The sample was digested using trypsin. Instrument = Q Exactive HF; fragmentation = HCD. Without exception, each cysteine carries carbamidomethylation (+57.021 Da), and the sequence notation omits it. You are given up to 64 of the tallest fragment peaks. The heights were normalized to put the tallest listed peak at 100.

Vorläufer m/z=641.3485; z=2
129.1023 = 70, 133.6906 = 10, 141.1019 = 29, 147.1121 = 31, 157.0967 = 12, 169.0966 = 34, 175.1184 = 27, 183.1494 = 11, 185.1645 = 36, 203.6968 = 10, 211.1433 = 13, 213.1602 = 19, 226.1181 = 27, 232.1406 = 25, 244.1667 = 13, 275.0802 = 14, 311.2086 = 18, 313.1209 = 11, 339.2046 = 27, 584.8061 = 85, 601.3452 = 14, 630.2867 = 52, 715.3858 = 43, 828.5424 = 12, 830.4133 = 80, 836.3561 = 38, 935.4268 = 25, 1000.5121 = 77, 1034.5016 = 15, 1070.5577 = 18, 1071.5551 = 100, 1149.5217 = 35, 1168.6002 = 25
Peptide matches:
1) IPAGIDNGQQIR [99%]
Molecular formula: C54H92N18O18; Theoretical neutral mass: 1280.6837 Da; Cleavages seen: 8 of 11; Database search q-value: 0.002; Precursor neutral mass: 1280.682 Da; Order not fixed by the main ion series: G8-I11
Peak annotations:
internal-PA-CO 141.10
internal-PA 169.10
y1 175.12
a2 183.15
b2 211.14
internal-PAG 226.12
a4 311.21
b4 339.20
y11^2+ 584.81
y5 601.35
y6 715.39
y7 830.41
y9 1000.51
y10 1071.56
y11 1168.60